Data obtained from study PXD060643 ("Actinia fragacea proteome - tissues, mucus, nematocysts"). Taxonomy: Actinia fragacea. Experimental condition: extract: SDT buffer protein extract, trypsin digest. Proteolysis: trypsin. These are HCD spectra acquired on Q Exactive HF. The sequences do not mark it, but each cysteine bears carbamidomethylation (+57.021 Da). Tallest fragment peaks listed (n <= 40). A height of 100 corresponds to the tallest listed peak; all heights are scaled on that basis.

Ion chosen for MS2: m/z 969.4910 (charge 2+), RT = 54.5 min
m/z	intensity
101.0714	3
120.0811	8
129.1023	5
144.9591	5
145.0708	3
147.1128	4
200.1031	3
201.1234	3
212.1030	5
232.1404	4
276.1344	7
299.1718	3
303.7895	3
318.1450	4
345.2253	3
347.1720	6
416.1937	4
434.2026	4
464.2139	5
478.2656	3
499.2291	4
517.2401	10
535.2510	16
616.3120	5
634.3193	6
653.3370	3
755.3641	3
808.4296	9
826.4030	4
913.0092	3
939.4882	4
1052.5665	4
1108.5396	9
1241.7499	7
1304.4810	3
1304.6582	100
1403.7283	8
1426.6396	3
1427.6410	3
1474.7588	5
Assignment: TSFQAVPVGQDSYNVIGR
Estimated probability: 0.90
Could also be: none found
Modified residues: none
Calculated mass: 1936.9643 Da
Error: +1.6 ppm
Share of listed intensity explained: 74%
Backbone bonds with an ion: 7 of 17
Protein: Uncharacterized protein LOC116286319 (LOC116286319, A0A6P8H891)
Neutral mass: 1936.967 Da
Residues whose order the peaks leave open: T1-Q4, P7-V8, G9-D11, S12-V15, G17-R18
Labelled peaks: 232.1404 y2, 345.2253 y3, 808.4296 y7, 1108.5396 y10, 1304.6582 y12, 1403.7283 y13, 1474.7588 y14, 464.2139 b4, 535.2510 b5, 634.3193 b6, 318.1450 b3-H2O, 517.2401 b5-H2O, 616.3120 b6-H2O, 200.1031 internal-QA, 276.1344 internal-FQ, 299.1718 internal-QAV, 347.1720 internal-FQA, 434.2026 internal-SFQA, 101.0714 imm(Q), 120.0811 imm(F)